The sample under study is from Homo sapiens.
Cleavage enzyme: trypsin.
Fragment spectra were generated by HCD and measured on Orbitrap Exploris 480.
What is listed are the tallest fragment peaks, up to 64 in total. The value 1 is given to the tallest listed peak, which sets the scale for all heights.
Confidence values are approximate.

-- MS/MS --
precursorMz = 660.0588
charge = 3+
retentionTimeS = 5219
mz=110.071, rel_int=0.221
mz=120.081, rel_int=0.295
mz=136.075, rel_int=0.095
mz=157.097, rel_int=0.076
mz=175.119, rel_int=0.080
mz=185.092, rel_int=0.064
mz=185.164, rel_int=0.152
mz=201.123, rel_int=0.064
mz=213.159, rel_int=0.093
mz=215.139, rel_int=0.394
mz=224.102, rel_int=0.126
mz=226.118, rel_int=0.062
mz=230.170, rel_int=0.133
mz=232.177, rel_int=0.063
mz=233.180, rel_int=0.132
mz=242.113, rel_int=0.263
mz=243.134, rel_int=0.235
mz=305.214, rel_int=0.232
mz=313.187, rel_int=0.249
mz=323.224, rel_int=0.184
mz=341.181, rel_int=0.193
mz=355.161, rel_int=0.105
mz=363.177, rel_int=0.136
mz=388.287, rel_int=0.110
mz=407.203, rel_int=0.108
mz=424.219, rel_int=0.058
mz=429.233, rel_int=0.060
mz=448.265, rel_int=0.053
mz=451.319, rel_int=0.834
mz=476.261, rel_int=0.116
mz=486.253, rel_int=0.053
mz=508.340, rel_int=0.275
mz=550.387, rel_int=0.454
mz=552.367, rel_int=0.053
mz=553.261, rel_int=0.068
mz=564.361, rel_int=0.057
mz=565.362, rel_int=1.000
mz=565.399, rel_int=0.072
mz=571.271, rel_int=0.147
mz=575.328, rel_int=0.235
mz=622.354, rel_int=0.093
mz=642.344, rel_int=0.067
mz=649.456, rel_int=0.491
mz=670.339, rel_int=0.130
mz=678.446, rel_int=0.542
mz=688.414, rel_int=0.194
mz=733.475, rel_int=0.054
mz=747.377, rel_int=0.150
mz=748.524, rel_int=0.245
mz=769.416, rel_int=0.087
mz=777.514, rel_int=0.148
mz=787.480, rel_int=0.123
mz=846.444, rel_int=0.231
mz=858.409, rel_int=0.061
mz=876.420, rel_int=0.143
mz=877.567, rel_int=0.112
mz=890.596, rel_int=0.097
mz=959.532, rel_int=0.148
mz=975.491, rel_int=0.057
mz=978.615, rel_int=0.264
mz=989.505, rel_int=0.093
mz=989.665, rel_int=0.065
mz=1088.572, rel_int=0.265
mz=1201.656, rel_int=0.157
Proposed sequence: IEDGVPQHLVLVLGGK[+304.2071]
Probability correct: 0.99
PTMs: a TMTpro tag on K16 | Monoisotopic mass: 1977.1584 Da | Mass error: -1.9 ppm | Explained intensity: 51% | Bond coverage: 9 of 15 | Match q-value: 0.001 | Protein: Collagen alpha-3(VI) chain (COL6A3, P12111) | Position in protein: 1536-1551 | Observed mass: 1977.155 Da | Order taken from the database: I1-E2, D3-H8
Labelled peaks:
m/z 110.071: Imm-H
m/z 157.097: int. GV
m/z 185.164: int. LV-CO
m/z 213.159: int. LV
m/z 215.139: a(2)
m/z 226.118: int. PQ
m/z 243.134: b(2)
m/z 305.214: tag ion
m/z 363.177: int. PQH
m/z 451.319: y(1)
m/z 476.261: int. PQHL
m/z 486.253: b(9)-H2O++
m/z 508.340: y(2)
m/z 565.362: y(3)
m/z 575.328: int. PQHLV
m/z 678.446: y(4)
m/z 688.414: int. PQHLVL
m/z 777.514: y(5)
m/z 858.409: b(8)-H2O
m/z 876.420: b(8)
m/z 890.596: y(6)
m/z 989.505: b(9)
m/z 989.665: y(7)
m/z 1088.572: b(10)
m/z 1201.656: b(11)